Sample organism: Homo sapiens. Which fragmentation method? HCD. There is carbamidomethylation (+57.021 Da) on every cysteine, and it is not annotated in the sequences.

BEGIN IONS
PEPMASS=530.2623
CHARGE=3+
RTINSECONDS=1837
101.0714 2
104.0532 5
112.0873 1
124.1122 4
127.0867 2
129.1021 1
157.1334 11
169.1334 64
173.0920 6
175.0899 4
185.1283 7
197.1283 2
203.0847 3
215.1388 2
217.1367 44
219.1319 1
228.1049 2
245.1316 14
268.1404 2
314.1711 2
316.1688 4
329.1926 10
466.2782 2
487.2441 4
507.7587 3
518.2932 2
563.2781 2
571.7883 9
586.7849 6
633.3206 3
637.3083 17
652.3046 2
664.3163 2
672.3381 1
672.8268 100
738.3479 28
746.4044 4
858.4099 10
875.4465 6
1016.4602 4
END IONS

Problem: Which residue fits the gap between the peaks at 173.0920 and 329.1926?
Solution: The residue matching the gap of 156.1006 is arginine (R), residue mass 156.1011.

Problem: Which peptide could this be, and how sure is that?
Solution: LMAMQRPGPYDRPG, probability 99%

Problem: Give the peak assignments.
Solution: 101.07 [imm Q]; 104.05 [imm M]; 112.09 [imm R-NH3]; 173.09 [y2]; 175.09 [internal-MA-CO]; 203.08 [internal-MA]; 217.14 [a2]; 245.13 [b2]; 316.17 [b3]; 329.19 [y3]; 487.24 [internal-AMQR]; 507.76 [y9++]; 563.28 [y10-NH3++]; 571.79 [y10++]; 637.31 [y11++]; 664.32 [y12-NH3++]; 672.83 [y12++]; 738.35 [y13++]; 858.41 [y8]

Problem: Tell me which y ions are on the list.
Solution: y2, y3, y8, y9, y10, y11, y12 and y13.

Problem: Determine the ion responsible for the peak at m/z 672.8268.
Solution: The ion y12++ gives the peak at m/z 672.8268; it corresponds to the last 12 residues (AMQRPGPYDRPG), charge 2+.

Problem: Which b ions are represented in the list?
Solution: b2 and b3.

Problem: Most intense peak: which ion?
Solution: Identity of m/z 672.8268: y12++ - the last 12 residues (AMQRPGPYDRPG), charge 2+.